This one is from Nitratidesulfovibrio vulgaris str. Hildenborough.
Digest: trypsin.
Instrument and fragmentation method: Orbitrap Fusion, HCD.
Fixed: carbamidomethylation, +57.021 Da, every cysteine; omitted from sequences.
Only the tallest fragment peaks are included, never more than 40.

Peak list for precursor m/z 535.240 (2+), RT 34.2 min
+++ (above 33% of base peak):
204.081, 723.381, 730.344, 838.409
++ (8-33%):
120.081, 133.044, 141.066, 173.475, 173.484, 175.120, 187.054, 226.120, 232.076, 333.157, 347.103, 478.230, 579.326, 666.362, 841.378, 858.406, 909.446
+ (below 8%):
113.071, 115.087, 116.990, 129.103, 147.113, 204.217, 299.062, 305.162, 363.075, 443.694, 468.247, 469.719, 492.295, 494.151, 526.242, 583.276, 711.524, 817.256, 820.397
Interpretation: CADGSSAVFR [99%]
Modifications: only the fixed ones
Formula: C43H68N14O16S
Calculated monoisotopic mass: 1068.4658 Da
Explained intensity: 60%
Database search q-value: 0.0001
Measured neutral mass: 1068.465 Da
Matched peaks: y8 838.409; a2 204.081; y7 723.381; a1 133.044; y5 579.326; b2 232.076; y9 909.446; immonium F 120.081; y1 175.120; b3 347.103; y6 666.362; y4 492.295; y8-H2O 820.397; p-H2O^2+ 526.242; y2-NH3 305.162